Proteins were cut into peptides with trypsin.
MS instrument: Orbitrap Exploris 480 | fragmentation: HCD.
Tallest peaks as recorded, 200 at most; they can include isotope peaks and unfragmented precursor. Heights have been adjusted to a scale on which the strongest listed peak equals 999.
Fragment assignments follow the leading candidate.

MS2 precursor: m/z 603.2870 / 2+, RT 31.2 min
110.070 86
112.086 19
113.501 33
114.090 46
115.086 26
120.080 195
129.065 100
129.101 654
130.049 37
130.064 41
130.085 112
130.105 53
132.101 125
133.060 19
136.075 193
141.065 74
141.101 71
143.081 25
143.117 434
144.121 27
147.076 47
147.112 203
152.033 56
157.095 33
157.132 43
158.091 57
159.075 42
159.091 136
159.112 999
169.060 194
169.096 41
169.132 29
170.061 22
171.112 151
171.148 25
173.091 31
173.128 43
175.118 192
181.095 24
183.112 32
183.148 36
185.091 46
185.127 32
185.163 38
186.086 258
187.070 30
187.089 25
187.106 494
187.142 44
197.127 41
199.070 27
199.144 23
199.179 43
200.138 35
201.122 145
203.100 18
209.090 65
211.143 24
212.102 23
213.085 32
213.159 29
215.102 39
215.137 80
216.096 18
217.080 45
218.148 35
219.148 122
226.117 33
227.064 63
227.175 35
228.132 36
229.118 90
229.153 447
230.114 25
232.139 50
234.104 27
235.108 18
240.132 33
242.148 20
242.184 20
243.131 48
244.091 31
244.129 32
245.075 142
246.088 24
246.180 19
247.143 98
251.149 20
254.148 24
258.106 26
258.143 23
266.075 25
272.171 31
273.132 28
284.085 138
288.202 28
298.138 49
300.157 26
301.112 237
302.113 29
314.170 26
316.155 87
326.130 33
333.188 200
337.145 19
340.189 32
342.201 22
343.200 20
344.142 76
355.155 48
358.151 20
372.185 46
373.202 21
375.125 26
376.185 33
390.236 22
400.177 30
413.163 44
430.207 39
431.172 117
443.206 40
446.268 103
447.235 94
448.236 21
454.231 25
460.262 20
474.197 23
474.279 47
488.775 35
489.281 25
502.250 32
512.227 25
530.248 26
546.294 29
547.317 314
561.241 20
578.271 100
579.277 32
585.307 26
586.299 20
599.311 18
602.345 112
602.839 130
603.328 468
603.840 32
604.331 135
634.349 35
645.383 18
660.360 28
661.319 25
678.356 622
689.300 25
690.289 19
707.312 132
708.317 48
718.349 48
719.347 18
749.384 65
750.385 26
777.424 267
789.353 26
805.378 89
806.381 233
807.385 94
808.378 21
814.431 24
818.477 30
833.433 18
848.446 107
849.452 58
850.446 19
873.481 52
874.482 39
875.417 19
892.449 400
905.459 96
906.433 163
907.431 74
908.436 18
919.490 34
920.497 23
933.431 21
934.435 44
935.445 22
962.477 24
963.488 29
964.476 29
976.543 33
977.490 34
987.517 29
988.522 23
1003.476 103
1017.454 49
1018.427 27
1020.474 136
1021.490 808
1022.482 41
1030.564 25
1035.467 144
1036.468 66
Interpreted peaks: y(1) 147.112, y(2) 333.188, y(3) 447.235, y(4) 578.271, y(5) 707.312, y(6) 806.381, y(8) 1020.474, b(2) 186.086, b(3) 301.112, b(4) 400.177, y(1)-H2O 129.101, y(1)-NH3 130.085, y(3)-NH3 430.207, y(4)-NH3 561.241, y(5)-H2O 689.300, y(5)-NH3 690.289, y(6)-NH3 789.353, b(2)-NH3 169.060, b(3)-NH3 284.085, a(2) 158.091, a(4) 372.185, Imm-W 159.091, b(2)-NH3 isotope 170.061, b(2) isotope 187.089, b(3) isotope 302.113, y(3) isotope 448.236, y(4) isotope 579.277, y(5) isotope 708.317, y(6) isotope 807.385
Likeliest peptide: GQDVVEMNWK
Conf.: confident
Next best: none
Modified residues: none
Chemical formula: C52H80N14O17S
Intensity explained: 21%
Precursor neutral mass: 1204.559 Da